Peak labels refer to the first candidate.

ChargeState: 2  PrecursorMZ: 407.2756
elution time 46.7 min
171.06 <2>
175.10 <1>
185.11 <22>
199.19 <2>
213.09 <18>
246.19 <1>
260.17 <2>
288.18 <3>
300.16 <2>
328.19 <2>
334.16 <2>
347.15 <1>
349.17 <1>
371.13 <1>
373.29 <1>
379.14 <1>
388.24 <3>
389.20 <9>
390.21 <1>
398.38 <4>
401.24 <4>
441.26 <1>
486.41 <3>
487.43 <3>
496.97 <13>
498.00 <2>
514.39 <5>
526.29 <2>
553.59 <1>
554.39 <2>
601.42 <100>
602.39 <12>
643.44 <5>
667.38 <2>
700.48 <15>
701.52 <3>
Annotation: a2 = 185.11 | b2 = 213.09 | a3 = 300.16 | prec-H2O²⁺ = 398.38 | y4 = 486.41 | b5 = 554.39 | y5 = 601.42 | y5+i = 602.39 | y6 = 700.48 | y6+i = 701.52
Suggested sequence: LVDLIIK
Match probability: 99%
Chemical formula: C39H72N8O10; Precursor mass error: -0.6 ppm; Matched intensity: 71%; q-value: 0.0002; Measured neutral mass: 812.537 Da; Stretches of unproven order: I6-K7

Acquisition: Conditions of this sample: run type: fraction series; organism: Methanosaeta and Candidatus Velamenicoccus archaeovorus (enrichment culture); material: cells; medium: methanogenic medium with limonene as carbon source; extract: 10 000 S pellet (10kS cells); fraction: gel slice 01. The proteins had been digested by trypsin. Fragmentation by CID; spectra measured on LTQ Orbitrap Velos. Fragment m/z values are accurate only to about 0.5.